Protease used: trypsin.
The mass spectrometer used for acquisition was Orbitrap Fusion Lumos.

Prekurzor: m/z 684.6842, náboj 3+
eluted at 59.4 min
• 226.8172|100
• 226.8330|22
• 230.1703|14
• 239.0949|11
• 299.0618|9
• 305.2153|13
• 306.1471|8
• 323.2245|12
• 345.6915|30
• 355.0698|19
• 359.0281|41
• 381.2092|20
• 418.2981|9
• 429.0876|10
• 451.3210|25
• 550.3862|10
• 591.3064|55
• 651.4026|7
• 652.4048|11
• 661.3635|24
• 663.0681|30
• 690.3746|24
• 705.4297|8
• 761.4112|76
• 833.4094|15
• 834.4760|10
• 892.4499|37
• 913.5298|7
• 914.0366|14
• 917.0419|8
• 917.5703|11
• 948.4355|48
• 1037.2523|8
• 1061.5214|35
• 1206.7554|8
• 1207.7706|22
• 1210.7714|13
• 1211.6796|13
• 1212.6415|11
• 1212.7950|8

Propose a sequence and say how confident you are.
(tmtpro)-GDNVAMVIN(deam)GDQGTISR (confidence 99%)

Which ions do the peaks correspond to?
{"305.22": "intact tag", "591.31": "b3", "661.36": "y6", "690.37": "b4", "761.41": "b5", "833.41": "y8", "892.45": "b6", "948.44": "y9", "1061.52": "y10"}

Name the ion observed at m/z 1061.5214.
m/z 1061.5214 is due to y10, that is, the last 10 residues (INGDQGTISR), charge 1+.

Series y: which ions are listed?
y6, y8, y9 and y10.